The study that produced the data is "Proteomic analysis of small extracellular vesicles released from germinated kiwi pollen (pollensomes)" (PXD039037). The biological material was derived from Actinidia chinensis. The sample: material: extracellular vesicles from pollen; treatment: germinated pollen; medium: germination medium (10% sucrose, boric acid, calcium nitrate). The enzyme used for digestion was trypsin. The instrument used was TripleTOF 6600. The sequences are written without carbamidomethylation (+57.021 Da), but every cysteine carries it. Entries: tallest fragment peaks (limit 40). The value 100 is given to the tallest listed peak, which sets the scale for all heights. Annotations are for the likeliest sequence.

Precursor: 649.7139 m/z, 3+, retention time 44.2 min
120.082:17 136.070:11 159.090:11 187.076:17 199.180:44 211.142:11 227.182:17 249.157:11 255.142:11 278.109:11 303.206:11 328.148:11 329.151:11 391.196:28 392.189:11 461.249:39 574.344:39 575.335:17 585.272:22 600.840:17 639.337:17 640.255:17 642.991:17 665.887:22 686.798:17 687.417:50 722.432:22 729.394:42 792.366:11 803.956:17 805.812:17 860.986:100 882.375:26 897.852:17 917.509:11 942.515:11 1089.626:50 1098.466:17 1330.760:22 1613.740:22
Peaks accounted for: a2+ = 199.180, internal LNY = 391.196, y11-NH3++ = 600.840, y12++ = 665.887, y13++ = 722.432, y14++ = 803.956, y15++ = 860.986, y16++ = 917.509, b8-NH3+ = 942.515, y10+ = 1089.626, y12+ = 1330.760
Suggested sequence: ILNYLLQTLSSLDIGKR
Posterior probability: 90%
Modified residues: none
Precursor error: -0.1 ppm
Intensity explained: 39%
Cleavages seen: 6 of 16
From protein: BEACH domain-containing protein (CEY00_Acc14608, A0A2R6QSA9)
Position in protein: 772-788
Taxon: Actinidia chinensis
Residues whose order the peaks leave open: L6-Q7, T8-R17